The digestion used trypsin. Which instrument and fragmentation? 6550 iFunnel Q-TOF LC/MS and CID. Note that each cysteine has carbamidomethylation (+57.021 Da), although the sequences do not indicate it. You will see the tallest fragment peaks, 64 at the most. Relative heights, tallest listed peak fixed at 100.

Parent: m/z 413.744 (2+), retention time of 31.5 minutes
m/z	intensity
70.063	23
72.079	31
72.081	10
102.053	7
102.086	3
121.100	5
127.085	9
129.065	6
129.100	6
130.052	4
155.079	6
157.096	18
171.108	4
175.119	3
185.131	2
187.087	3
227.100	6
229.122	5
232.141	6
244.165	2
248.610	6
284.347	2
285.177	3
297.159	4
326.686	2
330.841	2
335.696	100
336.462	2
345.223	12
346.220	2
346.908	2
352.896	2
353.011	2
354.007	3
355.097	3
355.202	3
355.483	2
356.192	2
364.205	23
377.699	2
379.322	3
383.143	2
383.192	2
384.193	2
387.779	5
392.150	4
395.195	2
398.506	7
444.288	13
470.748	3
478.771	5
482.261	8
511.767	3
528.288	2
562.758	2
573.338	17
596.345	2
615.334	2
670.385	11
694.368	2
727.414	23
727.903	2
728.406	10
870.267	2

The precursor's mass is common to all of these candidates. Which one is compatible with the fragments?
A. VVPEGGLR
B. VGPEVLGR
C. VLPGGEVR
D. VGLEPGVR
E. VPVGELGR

The answer is B, VGPEVLGR. Matched b and y ions stand at 5 for A, 12 for B, 3 for C, 6 for D and 6 for E.

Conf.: secure, 99%
Fragment matches: 70.063 is imm P; 72.081 is imm V; 129.100 is a_2; 157.096 is b_2; 175.119 is y_1; 227.100 is internal-PE; 232.141 is y_2; 326.686 is y_6-H2O++; 335.696 is y_6++; 345.223 is y_3; 355.202 is y_7-H2O++; 364.205 is y_7++; 383.192 is b_4; 444.288 is y_4; 482.261 is b_5; 573.338 is y_5; 670.385 is y_6; 727.414 is y_7